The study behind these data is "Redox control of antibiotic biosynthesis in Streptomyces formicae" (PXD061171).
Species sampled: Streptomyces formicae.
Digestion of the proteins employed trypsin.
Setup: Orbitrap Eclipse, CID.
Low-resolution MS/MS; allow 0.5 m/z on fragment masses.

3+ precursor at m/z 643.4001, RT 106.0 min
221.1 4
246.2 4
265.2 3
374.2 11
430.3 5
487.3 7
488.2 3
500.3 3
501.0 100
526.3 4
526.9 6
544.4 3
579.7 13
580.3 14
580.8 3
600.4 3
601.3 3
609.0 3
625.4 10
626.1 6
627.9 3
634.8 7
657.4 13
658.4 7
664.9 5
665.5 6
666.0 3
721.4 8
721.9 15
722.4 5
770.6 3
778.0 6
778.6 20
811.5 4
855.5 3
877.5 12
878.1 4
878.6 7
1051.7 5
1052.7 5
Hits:
* [TMTpro]-GLSTTLPLALGLLQAR, probability 90%
Mods: a TMTpro tag on the N-terminus; Elemental formula: C81[13C]7H155N21[15N]2O24; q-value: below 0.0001; Source protein: Winged helix DNA-binding domain-containing protein (KY5_3523c, A0A291QA11); Position in protein: 153-168; Taxon: Streptomyces formicae; Measured neutral mass: 1927.178 Da; Stretches of unproven order: G1-L6, P7-A9, A15-R16
What each peak is: b12++ (721.9), b9++ (580.3), y6 (657.4), b6 (877.5), y3 (374.2), y4 (487.3), b13++ (778.0), b11++ (664.9), y10 (1051.7), y10++ (526.3), y2 (246.2), y7 (770.6), y5 (600.4)